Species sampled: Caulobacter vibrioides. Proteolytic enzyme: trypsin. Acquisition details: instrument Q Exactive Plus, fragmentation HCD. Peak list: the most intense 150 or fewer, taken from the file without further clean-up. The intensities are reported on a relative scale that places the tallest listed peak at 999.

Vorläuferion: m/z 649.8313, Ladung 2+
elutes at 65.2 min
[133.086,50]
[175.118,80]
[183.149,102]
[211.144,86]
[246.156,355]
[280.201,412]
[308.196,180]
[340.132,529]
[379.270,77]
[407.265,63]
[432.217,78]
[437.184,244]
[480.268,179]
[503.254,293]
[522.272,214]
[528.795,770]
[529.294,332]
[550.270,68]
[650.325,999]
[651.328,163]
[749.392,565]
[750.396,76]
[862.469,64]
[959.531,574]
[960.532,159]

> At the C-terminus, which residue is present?
Arginine, R.

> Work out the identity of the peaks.
* 175.118 = y1
* 246.156 = y2
* 432.217 = y4
* 503.254 = y5
* 749.392 = y7
* 862.469 = y8
* 959.531 = y9
* 480.268 = y9²⁺
* 528.795 = y10²⁺
* 340.132 = b3
* 437.184 = b4
* 550.270 = b5
* 522.272 = a5
* 183.149 = int PL-CO
* 211.144 = int PL
* 308.196 = int PPL
* 407.265 = int PPLV
* 529.294 = y10²⁺ M+1
* 750.396 = y7 M+1
* 960.532 = y9 M+1

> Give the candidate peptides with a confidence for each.
(pyro)-QMPPLVFAGEAR
Posterior probability: 0.99